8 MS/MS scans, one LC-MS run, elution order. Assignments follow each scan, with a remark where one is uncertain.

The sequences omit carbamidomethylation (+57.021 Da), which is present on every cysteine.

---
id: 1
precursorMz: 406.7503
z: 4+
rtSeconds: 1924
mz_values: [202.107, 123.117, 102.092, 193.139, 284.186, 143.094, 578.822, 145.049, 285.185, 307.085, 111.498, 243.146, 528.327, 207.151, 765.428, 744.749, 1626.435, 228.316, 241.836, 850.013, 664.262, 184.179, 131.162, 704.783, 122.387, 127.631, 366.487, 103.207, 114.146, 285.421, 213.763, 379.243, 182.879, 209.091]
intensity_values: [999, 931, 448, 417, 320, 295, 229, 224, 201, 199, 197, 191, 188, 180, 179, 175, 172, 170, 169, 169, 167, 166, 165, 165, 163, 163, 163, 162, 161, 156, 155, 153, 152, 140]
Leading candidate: none found

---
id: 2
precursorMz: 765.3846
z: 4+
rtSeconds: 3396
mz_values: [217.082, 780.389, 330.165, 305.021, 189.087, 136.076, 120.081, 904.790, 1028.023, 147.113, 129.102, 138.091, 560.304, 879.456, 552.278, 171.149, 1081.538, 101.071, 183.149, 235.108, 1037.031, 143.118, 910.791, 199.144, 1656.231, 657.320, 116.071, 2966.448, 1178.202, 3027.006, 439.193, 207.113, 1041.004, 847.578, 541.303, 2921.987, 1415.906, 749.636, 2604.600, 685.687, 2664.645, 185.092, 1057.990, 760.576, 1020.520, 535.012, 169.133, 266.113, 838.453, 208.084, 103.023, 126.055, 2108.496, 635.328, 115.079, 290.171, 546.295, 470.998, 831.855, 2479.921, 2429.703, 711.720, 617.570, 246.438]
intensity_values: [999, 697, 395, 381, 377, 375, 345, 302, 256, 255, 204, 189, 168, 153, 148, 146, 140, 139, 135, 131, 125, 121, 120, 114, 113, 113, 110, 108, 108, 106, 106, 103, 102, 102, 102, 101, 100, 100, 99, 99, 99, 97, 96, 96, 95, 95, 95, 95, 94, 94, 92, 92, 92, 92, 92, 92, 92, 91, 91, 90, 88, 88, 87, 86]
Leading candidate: SELPSGQSLSPETEKPNALDVVGYIENGK - 0.90
Precursor error: -1.6 ppm
Explained intensity: 43%
Bonds covered: 8 of 28
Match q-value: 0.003
Organism: Bacillus subtilis
Ions assigned: {"217.082": "b2", "780.389": "y7", "330.165": "b3", "189.087": "a2", "136.076": "Y immonium", "1028.023": "y19-H2O(2+)", "147.113": "y1", "129.102": "y1-H2O", "560.304": "y5", "879.456": "y8", "1081.538": "b21-H2O(2+)", "101.071": "Q immonium", "1037.031": "y19(2+)", "1041.004": "b20(2+)"}

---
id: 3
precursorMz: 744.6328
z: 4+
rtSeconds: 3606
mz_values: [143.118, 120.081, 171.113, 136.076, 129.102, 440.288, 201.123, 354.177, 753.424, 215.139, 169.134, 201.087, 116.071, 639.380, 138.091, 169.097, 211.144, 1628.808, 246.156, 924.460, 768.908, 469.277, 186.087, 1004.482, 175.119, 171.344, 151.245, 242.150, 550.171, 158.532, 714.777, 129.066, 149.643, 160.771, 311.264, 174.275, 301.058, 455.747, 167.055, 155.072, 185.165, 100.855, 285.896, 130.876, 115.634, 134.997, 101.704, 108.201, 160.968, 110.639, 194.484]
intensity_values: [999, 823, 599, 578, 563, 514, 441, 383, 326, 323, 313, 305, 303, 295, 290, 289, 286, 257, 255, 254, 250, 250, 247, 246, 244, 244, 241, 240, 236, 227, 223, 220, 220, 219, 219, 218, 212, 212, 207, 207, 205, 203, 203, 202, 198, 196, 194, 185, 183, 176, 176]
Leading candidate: unassigned

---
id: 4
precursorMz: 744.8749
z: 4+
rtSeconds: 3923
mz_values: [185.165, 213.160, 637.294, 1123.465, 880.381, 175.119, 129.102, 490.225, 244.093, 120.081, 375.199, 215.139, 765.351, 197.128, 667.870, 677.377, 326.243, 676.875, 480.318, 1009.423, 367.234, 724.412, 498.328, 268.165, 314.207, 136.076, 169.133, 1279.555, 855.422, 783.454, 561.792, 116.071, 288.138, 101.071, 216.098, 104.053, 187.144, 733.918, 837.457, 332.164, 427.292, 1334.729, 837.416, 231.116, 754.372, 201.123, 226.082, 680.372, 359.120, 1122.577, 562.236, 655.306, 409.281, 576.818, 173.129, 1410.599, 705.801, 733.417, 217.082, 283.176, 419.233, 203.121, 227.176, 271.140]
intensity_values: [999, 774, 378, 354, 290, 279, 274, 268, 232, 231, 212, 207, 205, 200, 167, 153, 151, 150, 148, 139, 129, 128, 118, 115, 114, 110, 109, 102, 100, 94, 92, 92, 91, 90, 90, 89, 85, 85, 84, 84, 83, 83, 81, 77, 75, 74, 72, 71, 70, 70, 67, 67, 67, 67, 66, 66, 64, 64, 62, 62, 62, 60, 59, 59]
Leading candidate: VILTAP(+15.99)GKNEDVTIVMGVNEDQFDAER - 0.50 or VILTAPGKNEDVTIVM(+15.99)GVNEDQFDAER - 0.45
The doubt is over which residue is modified.
Organism: Bacillus subtilis
Ions assigned (first sequence): {"185.165": "a2", "213.160": "b2", "637.294": "y5", "1123.465": "y9", "880.381": "y7", "175.119": "y1", "490.225": "y4", "244.093": "int. NE", "120.081": "F immonium", "375.199": "y3", "215.139": "int. LT", "765.351": "y6", "197.128": "int. LT-H2O", "326.243": "b3", "480.318": "b5-H2O", "1009.423": "y8", "498.328": "b5", "314.207": "int. VTI", "1279.555": "y11", "288.138": "int. VMG", "101.071": "Q immonium", "216.098": "int. NE-CO", "104.053": "M immonium", "187.144": "int. LT-CO", "427.292": "b4", "231.116": "int. VM", "201.123": "int. VT", "226.082": "int. NE-H2O", "359.120": "int. NED", "562.236": "y9(2+)", "409.281": "b4-H2O", "173.129": "int. VT-CO", "1410.599": "y12", "705.801": "y12(2+)", "203.121": "int. VM-CO", "227.176": "int. IL", "271.140": "int. GVN"}

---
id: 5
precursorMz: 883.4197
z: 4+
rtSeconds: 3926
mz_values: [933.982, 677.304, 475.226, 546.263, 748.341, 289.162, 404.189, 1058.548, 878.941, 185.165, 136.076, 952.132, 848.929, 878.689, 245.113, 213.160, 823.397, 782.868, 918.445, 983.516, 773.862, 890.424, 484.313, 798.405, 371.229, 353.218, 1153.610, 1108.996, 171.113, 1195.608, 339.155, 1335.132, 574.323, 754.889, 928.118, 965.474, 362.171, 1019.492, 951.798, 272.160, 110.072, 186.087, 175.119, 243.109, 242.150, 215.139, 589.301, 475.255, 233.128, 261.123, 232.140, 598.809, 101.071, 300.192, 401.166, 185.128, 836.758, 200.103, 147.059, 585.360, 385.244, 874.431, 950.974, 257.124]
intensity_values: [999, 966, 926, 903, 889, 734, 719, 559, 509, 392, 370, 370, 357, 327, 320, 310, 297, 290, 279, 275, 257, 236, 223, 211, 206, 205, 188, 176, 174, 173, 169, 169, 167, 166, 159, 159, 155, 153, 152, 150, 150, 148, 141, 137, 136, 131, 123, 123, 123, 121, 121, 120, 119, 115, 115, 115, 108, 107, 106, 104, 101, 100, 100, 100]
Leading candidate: IVSALTSGEGADLVCEM(+15.99)SGHPSAIAQGLAM(+15.99)AANGGR - 0.60
Ions assigned: {"289.162": "y3", "185.165": "a2", "213.160": "b2", "484.313": "b5", "371.229": "b4", "353.218": "b4-H2O", "110.072": "H immonium", "175.119": "y1", "232.140": "y2", "101.071": "Q immonium", "300.192": "b3", "585.360": "b6"}

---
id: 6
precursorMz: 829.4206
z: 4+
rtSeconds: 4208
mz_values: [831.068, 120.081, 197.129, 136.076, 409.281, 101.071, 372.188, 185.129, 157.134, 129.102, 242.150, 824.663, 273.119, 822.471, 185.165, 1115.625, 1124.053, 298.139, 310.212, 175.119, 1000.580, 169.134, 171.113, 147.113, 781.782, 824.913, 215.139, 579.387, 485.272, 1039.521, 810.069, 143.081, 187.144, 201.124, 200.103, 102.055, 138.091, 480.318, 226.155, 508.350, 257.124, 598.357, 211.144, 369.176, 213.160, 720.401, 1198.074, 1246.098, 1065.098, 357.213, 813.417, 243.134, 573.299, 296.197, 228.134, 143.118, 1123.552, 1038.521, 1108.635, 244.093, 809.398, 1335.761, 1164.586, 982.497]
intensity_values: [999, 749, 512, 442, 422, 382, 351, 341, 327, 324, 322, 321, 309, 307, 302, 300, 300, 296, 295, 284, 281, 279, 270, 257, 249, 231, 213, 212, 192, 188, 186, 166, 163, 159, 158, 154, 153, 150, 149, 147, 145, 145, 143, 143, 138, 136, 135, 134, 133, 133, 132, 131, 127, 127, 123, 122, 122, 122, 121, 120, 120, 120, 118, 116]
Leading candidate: VPVLVAENPMDCVAIGTGVM(+15.99)LDNM(+15.99)DKLPKR - 0.30 or VPVLVAENPM(+15.99)DCVAIGTGVM(+15.99)LDNMDKLPKR - 0.15 or VPVLVAENPM(+15.99)DCVAIGTGVMLDNM(+15.99)DKLPKR - 0.10
The doubt is over which residue is modified.
Ions assigned (first sequence): {"197.129": "b2", "409.281": "b4", "822.471": "b8", "1124.053": "y20-H2O(2+)", "175.119": "y1", "169.134": "a2", "824.913": "precursor-H2O(4+)", "579.387": "b6", "102.055": "E immonium", "508.350": "b5", "813.417": "precursor-CH4SO(4+)", "296.197": "b3"}

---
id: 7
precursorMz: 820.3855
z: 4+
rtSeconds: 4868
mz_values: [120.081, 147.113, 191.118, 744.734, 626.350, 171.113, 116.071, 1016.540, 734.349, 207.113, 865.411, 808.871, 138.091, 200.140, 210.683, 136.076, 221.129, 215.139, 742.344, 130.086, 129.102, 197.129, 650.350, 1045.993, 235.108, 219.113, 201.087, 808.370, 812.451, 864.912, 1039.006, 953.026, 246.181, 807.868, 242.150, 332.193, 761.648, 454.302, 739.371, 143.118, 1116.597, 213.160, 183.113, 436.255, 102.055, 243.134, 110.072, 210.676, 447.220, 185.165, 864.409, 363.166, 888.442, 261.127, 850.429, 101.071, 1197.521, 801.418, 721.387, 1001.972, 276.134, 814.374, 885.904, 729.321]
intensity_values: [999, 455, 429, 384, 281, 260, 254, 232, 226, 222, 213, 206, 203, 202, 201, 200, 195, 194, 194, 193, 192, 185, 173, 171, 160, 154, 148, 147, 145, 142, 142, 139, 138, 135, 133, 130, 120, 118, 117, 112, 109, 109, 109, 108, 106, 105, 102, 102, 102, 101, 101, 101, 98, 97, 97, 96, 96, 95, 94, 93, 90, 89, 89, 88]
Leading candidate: none found

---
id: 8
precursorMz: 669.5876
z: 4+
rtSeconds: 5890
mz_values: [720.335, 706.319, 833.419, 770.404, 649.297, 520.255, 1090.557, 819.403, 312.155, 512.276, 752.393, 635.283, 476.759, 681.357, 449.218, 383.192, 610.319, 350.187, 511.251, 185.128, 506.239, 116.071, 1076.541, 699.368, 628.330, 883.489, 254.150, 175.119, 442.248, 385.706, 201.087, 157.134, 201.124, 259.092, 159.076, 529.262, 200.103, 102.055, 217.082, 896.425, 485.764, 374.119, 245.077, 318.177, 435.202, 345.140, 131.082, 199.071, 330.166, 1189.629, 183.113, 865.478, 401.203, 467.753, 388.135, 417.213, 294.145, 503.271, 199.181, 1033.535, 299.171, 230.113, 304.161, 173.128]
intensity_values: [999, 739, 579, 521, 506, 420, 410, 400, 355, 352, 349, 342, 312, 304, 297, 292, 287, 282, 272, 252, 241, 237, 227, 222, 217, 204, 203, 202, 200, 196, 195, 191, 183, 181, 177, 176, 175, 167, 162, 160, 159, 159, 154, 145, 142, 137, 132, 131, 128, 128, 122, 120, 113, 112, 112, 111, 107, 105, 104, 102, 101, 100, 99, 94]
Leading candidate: ESIAQIAAISAADEEVGSLIAEAMER as its M+1 isotope - 0.90
Explained intensity: 30%
Bonds covered: 12 of 25
Ions assigned: {"706.319": "y6", "819.403": "y7", "312.155": "b3-H2O", "635.283": "y5", "383.192": "b4-H2O", "511.251": "b5-H2O", "506.239": "y4", "1076.541": "y10", "175.119": "y1", "529.262": "b5", "102.055": "a1", "217.082": "b2", "374.119": "int. DEE", "435.202": "y3", "345.140": "int. SAAD", "199.071": "b2-H2O", "330.166": "b3", "401.203": "b4", "230.113": "int. SAA", "304.161": "y2"}

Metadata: Sample species: Bacillus subtilis subsp. subtilis str. 168. Whole-cell crosslinking mass spectrometry maps protein-protein interactions in Bacillus subtilis. Cells were crosslinked in suspension with the cleavable crosslinker DSSO, lysed, and this dataset covers the cell debris (insoluble) proteome, digested, enriched and fractionated by strong cation exchange and peptide size exclusion chromatography. Interactions were used to validate AlphaFold-Multimer structural models. In-cell DSSO crosslinking, lysis, insoluble debris fraction, tryptic digestion, SCX enrichment/fractionation then peptide SEC; LC-MS/MS on Q Exactive HF with Ultimate 3000 UHPLC. Experimental condition: strain: 168; material: cell debris (insoluble fraction); treatment: in-cell crosslinking with DSSO; fraction: SCX 1, SEC 6. Protease used: trypsin. Mass spectrometer: Q Exactive HF.